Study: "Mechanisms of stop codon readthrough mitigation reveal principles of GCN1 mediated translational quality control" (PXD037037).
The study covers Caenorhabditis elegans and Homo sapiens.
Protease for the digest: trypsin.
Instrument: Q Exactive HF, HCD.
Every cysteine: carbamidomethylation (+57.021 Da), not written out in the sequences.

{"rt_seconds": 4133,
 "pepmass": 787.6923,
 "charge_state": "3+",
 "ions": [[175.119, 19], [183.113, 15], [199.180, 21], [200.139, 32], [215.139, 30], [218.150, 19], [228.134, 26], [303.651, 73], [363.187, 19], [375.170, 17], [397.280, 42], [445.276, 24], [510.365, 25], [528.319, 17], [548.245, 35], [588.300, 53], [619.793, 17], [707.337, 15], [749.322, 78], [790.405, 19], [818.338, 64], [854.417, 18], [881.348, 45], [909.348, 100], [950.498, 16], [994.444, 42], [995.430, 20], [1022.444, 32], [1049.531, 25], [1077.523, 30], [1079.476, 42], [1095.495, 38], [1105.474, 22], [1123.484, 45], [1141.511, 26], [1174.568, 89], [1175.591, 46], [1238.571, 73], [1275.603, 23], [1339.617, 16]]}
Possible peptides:
1) ERFDSNCITPGTEFM(ox)DNLAK (90%)
PTMs: oxidation on M15
Elemental formula: C99H153N27O36S2
Mass error: +5.8 ppm
Cleavages seen: 10 of 19
Observed mass: 2360.055 Da
Ion assignments:
909.348  b7
1174.568  y11-CH4SO
749.322  b6
1238.571  y11
1123.484  b9
994.444  a8
1095.495  a9
548.245  b4
200.139  y2-H2O
1022.444  b8
1077.523  y10-CH4SO
1141.511  y10
445.276  y4
1105.474  b9-H2O
790.405  y7-CH4SO
218.150  y2
854.417  y7
619.793  y11²⁺
375.170  b6²⁺
1339.617  y12
707.337  y6